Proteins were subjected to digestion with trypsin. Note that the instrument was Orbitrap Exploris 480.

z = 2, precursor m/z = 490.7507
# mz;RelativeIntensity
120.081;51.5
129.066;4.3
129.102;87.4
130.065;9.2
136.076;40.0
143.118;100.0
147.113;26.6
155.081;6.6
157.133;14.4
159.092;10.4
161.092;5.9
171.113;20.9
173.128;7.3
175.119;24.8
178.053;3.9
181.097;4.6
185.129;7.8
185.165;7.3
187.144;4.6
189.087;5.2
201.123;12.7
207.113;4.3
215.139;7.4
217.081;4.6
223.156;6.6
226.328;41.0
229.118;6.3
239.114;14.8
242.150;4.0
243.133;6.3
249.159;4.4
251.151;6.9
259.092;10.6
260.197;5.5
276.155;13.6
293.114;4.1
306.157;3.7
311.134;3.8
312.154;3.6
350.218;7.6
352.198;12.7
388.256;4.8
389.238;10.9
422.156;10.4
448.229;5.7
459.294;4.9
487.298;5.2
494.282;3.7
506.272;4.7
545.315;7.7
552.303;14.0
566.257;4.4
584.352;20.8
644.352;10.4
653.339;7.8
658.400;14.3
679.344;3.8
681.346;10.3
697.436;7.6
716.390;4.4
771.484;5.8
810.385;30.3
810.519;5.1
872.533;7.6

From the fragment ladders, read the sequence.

The 2+ precursor ion, m/z 490.7507, has neutral mass 979.487 Da.

With water plus a proton (19.018) as the starting point, the y ladder from the C-terminus reads:
y1 147.113: +128.095 = K
y2 276.155: +129.042 = E
y3 389.238: +113.083 = L/I
y4 552.303: +163.065 = Y
y5 681.346: +129.043 = E
y6 810.385: +129.039 = E
Taking the last y ion from MH+ leaves 170.11 = a gap that may be A + V, or G + L/I (this step gives no order)

Sequence with mass gaps: [gap 170.11]EEYLEK. Leu and Ile weigh the same, so both are written L.

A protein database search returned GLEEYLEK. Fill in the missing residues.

The gap of 170.11 is GL, calculated 170.106.
The peptide's calculated mass is 979.486 Da.

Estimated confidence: 99%
Matched peaks: [(129.10, "y_1-H2O"), (136.08, "imm. Y"), (143.12, "a_2"), (147.11, "y_1"), (171.11, "b_2"), (276.16, "y_2"), (389.24, "y_3"), (422.16, "int(EEY)"), (552.30, "y_4"), (681.35, "y_5"), (810.39, "y_6")]
Another precursor seems to contribute: THLPGFVEQAGALK (3+), giving b_2 239.11, y_2 260.20, b_3 352.20, y_4 388.26, y_5 459.29, b_5 506.27, b_6 653.34, y_7 716.39